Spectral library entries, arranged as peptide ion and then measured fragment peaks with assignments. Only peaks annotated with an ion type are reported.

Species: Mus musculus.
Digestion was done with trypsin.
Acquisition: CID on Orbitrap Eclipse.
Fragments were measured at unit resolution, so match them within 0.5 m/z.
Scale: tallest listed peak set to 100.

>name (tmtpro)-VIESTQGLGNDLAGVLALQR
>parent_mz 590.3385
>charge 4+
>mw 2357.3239
[303.28,28%] [y2]
[416.35,74%] [y3]
[487.38,96%] [y4]
[600.47,68%] [y5]
[601.32,26%] [y5 iso1]
[646.47,32%] [b3]
[670.72,42%] [y13++]
[698.90,100%] [y14++]
[699.45,98%] [y6]
[733.49,26%] [b4]
[756.48,46%] [y7]
[763.03,55%] [y15++]
[766.52,22%] [b12++]
[827.61,25%] [y8]
[830.79,68%] [b14++]
Confidence: 0.99

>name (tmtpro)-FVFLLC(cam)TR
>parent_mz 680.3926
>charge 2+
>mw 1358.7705
[424.27,18%] [a1]
[452.22,48%] [b1]
[523.48,9%] [a2]
[549.23,17%] [y4]
[551.24,32%] [b2]
[645.41,14%] [y5-NH3]
[662.36,30%] [y5]
[671.58,39%] [parent-H2O++]
[698.53,24%] [b3]
[809.50,46%] [y6]
[811.57,67%] [b4]
[908.64,100%] [y7]
[909.80,22%] [y7 iso1]
[924.44,50%] [b5]
[1084.57,25%] [b6]
[1185.74,19%] [b7]
Confidence: 0.99

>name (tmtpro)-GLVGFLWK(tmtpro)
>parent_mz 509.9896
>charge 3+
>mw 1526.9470
[159.09,10%] [imm W]
[319.36,34%] [y2++]
[375.84,19%] [y3++]
[389.85,25%] [b5++]
[446.52,100%] [b6++]
[449.45,3%] [y4++]
[451.44,80%] [y1]
[478.05,2%] [y5++]
[539.44,63%] [b7++]
[574.40,4%] [b3]
[631.62,10%] [b4]
[637.59,76%] [y2]
[778.59,34%] [b5]
[779.65,6%] [b5 iso1]
[891.63,48%] [b6]
Confidence: 0.99